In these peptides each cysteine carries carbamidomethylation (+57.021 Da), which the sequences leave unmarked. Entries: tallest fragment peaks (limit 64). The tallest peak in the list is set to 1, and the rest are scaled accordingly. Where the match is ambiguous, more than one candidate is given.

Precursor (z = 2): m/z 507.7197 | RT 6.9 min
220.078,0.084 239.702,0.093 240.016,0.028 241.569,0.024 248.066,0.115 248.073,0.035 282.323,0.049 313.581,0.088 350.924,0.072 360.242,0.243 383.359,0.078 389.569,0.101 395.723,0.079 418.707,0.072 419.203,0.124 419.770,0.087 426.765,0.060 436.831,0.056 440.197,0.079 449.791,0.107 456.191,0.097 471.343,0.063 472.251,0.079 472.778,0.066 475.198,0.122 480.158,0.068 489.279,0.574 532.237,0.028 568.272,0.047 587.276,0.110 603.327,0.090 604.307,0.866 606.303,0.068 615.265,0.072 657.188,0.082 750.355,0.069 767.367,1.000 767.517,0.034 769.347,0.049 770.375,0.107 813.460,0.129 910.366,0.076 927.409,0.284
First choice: SCYDEGKR
Assignment confidence: 99%
Lower-ranked matches: none close
Modifications: only the fixed ones; Chemical formula: C40H63N13O16S; Theoretical neutral mass: 1013.4236 Da; Intensity explained: 58%; Cleavages seen: 5 of 7; Protein's organism: Caulobacter vibrioides
Interpreted peaks: 767.367 = y6; 604.307 = y5; 489.279 = y4; 927.409 = y7; 360.242 = y3; 587.276 = y5-NH3; 220.078 = a2; 472.251 = y4-NH3; 910.366 = y7-NH3; 750.355 = y6-NH3; 248.073 = b2

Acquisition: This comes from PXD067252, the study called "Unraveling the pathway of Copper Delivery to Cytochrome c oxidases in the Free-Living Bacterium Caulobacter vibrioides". Species of origin: Caulobacter vibrioides NA1000. Recorded for this sample: strain: NA1000; material: whole cells. Protein cleavage by trypsin. Instrument used: timsTOF Pro.